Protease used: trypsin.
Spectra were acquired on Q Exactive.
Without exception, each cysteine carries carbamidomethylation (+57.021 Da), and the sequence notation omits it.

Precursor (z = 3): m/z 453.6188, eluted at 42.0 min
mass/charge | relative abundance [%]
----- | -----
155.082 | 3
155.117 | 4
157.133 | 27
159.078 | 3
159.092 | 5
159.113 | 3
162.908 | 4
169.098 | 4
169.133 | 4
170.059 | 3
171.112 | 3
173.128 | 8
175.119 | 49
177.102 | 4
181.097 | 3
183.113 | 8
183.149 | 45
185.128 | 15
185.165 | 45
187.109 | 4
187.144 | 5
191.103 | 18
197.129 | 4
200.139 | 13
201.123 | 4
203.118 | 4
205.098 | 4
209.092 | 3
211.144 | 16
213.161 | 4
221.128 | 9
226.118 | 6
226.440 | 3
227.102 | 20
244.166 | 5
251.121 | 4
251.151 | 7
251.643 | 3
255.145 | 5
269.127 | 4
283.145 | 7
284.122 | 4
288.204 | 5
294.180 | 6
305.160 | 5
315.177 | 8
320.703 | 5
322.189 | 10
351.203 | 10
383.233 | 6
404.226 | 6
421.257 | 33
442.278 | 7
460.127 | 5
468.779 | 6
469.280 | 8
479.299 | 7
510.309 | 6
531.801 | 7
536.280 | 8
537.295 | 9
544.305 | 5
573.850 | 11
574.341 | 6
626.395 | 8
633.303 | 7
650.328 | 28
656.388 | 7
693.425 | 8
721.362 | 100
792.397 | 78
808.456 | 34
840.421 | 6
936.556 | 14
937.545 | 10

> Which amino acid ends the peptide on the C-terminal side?
K (lysine).

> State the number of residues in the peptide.
Number of residues: 12.

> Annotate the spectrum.
185.165: a(2)+
213.161: b(2)+
294.180: y(2)+
351.203: y(3)+
468.779: y(8)++
479.299: y(4)+
573.850: y(10)++
693.425: y(6)+
808.456: y(7)+
936.556: y(8)+

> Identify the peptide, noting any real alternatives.
#1 LVPLKDTIKGFK [almost certain]

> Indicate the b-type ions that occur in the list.
b2.

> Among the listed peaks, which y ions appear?
y2, y3, y4, y6, y7, y8 and y10.

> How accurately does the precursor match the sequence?
The theoretical m/z is 453.6184, which gives an error of +0.9 ppm.